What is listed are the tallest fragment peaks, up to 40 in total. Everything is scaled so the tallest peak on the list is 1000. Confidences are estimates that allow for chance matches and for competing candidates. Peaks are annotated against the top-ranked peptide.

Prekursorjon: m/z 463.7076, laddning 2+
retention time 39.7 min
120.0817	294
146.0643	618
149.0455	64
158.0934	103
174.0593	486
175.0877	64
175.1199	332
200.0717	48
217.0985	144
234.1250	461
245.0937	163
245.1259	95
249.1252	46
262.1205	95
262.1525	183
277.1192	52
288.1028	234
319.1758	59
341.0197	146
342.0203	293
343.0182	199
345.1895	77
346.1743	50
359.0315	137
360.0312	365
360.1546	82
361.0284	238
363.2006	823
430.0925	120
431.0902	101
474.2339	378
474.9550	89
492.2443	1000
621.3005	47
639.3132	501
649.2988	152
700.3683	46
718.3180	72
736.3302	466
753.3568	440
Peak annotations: y1 +R 175.1199, y2 +S 262.1525, y3 +T 363.2006, y4 +E 492.2443, y5 +F 639.3132, y6 +N 753.3568, b1 +[Acetyl]-M 174.0593, b2 +N 288.1028, y1-NH3 158.0934, y2-NH3 245.1259, y3-H2O 345.1895, y3-NH3 346.1743, y4-H2O 474.2339, y5-H2O 621.3005, y6-NH3 736.3302, a1 146.0643, int(NF-CO) 234.1250, int(FE-CO) 249.1252, int(NF) 262.1205, int(FE) 277.1192, imm F 120.0817
Best match: [Acetyl]-MNFETSR
Probability: 99%
Mods: acetylation on the N-terminus
Elemental formula: C38H59N11O14S
Monoisotopic mass: 925.3964 Da
Precursor mass error: +4.6 ppm
Matched intensity: 72%
Bonds covered: 6 of 6
From protein: Tumor protein 63 (TP63, Q9H3D4)
Position in protein: 1-7
Organism: Homo sapiens

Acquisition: Species of origin: Homo sapiens. The sample was digested using trypsin. Dissociation method: HCD.